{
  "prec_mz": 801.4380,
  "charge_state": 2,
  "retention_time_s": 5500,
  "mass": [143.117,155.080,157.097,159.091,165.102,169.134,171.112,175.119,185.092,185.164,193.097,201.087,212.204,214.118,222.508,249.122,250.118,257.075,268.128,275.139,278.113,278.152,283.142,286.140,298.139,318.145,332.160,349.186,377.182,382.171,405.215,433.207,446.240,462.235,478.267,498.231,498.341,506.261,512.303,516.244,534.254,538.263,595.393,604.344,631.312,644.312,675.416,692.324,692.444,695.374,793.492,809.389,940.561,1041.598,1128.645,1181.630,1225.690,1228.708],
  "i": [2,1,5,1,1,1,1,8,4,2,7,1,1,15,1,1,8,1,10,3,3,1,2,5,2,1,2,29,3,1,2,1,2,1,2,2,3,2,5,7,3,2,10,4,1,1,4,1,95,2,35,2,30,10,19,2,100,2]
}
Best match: VGGYPSTFTPPPLLR
P(correct): 0.99
Modifications: none
Chemical formula: C76H116N18O20
Monoisotopic mass: 1600.8613 Da
Precursor error: +0.1 ppm
Intensity explained: 84%
Backbone bonds with an ion: 10 of 14
Protein match: Laminin subunit alpha-5 (LAMA5, O15230)
Species: Homo sapiens
Neutral mass: 1600.861 Da
Cleavage: one end was not made by the enzyme
Order not fixed by the main ion series: V1-G2, S6-T7, P12-L14
Fragment ions: 157.10 (b2) | 175.12 (y1) | 185.09 (internal PS) | 214.12 (b3) | 249.12 (internal TF) | 268.13 (internal PST-H2O) | 278.11 (internal GGY) | 286.14 (internal PST) | 318.15 (internal GYP) | 349.19 (a4) | 377.18 (b4) | 433.21 (internal PSTF) | 498.34 (y4) | 512.30 (y9-H2O^2) | 534.25 (internal PSTFT) | 595.39 (y5) | 604.34 (y11-H2O^2) | 631.31 (internal PSTFTP) | 675.42 (y6-NH3) | 692.44 (y6) | 793.49 (y7) | 809.39 (b8) | 940.56 (y8) | 1128.65 (y10) | 1225.69 (y11)

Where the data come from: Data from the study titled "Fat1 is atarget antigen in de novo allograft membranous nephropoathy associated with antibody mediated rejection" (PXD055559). Organism: Homo sapiens. Recorded for this sample: material: kidney allograft glomeruli (laser-microdissected, FFPE). Digestion was done with trypsin. Instrument: Q Exactive.